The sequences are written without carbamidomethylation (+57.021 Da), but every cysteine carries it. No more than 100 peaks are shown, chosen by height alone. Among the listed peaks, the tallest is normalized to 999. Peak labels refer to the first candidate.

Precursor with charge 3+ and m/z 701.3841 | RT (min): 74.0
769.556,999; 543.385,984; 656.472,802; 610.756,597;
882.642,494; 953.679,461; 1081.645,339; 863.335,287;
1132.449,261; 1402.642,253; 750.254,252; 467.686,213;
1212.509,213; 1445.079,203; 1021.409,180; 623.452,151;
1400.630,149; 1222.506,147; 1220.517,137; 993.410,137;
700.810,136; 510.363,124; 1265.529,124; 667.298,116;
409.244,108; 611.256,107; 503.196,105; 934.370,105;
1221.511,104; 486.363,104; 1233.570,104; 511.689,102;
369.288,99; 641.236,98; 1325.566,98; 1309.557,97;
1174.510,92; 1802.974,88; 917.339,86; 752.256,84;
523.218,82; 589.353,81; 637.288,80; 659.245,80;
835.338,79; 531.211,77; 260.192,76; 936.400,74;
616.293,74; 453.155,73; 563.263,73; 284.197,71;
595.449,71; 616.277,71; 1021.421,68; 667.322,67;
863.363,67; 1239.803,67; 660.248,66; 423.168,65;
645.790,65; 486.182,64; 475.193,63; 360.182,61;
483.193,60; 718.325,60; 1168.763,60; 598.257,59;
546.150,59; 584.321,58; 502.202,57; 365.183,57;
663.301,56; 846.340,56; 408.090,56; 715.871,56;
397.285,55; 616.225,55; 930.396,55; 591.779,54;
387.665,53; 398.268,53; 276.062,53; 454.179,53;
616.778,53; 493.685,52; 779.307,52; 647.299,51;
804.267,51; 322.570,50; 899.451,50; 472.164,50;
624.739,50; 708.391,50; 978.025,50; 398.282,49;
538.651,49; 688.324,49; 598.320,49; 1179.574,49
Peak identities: 260.192 [y2], 486.363 [y4], 543.385 [y5], 656.472 [y6], 769.556 [y7], 882.642 [y8], 953.679 [y9], 1168.763 [y11], 1239.803 [y12], 503.196 [b4], 750.254 [b6], 863.335 [b7], 934.370 [b8], 1021.409 [b9], 1220.517 [b11], 917.339 [b8-NH3], 1132.449 [b10-NH3], 475.193 [a4], 835.338 [a7], 993.410 [a9], 284.197 [internal LLG], 1221.511 [b11 M+1], 1222.506 [b11 M+2]
Top hit: LNDCSCLASQAILLGILLK
Reliability: very high
Lower-ranked matches: none close
Backbone bonds with an ion: 12 of 18 | Precursor neutral mass: 2101.130 Da | Residues the ladder does not order: L1-C4, S5-C6, L18-K19

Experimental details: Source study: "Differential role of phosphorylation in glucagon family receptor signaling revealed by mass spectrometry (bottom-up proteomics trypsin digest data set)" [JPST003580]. The sample was prepared from Homo sapiens. Experimental condition: strain: FreeStyle 293-F; material: cells; treatment: biotinylated GCGR agonist; dose: 1 µM; time: 10 min. Enzyme used for proteolysis: trypsin.